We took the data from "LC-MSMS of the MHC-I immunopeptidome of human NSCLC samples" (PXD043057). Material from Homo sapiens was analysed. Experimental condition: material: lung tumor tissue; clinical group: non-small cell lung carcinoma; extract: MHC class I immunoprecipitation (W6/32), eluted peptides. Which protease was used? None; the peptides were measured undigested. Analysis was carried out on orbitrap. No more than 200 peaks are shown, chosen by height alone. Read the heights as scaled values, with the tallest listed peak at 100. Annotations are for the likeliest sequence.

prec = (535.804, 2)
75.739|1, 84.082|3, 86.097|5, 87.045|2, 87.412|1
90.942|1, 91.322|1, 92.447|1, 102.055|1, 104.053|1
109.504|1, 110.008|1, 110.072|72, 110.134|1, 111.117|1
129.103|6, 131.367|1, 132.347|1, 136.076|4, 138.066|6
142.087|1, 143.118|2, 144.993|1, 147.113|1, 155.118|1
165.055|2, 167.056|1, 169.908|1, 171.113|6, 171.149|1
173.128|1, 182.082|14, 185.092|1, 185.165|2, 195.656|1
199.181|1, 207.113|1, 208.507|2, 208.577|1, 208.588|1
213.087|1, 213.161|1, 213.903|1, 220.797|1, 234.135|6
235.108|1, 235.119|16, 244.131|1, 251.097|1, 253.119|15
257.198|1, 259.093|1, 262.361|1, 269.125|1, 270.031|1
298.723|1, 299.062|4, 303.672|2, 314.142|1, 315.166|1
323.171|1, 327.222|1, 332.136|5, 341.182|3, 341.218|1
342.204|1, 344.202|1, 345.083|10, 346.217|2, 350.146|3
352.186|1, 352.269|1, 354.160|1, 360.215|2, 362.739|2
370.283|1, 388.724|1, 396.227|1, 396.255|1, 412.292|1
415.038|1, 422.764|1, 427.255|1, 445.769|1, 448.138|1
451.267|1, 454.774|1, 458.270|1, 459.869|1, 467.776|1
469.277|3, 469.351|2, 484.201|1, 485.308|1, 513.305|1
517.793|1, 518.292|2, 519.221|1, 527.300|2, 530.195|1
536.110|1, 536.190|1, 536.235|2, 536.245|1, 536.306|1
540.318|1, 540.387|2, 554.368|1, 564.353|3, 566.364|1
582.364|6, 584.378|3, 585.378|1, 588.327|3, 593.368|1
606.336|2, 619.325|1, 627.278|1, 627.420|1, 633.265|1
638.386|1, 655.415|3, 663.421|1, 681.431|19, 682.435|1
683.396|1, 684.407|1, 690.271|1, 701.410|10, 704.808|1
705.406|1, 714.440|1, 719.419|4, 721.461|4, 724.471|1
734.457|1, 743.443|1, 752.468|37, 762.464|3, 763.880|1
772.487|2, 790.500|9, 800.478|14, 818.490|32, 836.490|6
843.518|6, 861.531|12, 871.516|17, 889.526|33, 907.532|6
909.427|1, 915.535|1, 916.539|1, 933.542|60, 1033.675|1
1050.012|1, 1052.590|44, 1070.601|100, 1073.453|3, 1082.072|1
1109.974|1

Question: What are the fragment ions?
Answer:
ion	m/z
y1	182.082
y2	253.119
y3	352.186
y5	593.368
y6	721.461
y7	836.490
y8	933.542
b2	235.119
b3	350.146
b5	606.336
b5++	303.672
b6	719.419
b6++	360.215
b7	818.490
b8	889.526
y2-H2O	235.108
y8-H2O	915.535
y8-H2O++	458.270
b3-H2O	332.136
b5-H2O	588.327
b6-H2O	701.410
b7-H2O	800.478
b8-H2O	871.516
a8	861.531
precursor	1070.601
internal VA-CO	143.118
internal VA	171.113
internal PD-CO	185.092
internal IV-CO	185.165
internal PD	213.087
internal IV	213.161
internal DK	244.131
internal KK	257.198
internal PDK	341.182
internal KKI	370.283
internal KIVA	412.292
internal PDKK	469.277
internal KKIV	469.351
internal DKKI	485.308
internal PDKKI	582.364
internal PDKKIV	681.431
imm K-NH3	84.082
imm L/I	86.097
imm H	110.072
imm Y	136.076
internal PDKKIV M+1	682.435
y8-H2O M+1	916.539

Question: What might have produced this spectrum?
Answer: HPDKKIVAY, firm, 99%

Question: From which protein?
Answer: Ataxin-10 (ATXN10, Q9UBB4), residues 168 to 176.

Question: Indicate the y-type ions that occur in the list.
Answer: y1, y2, y3, y5, y6, y7 and y8.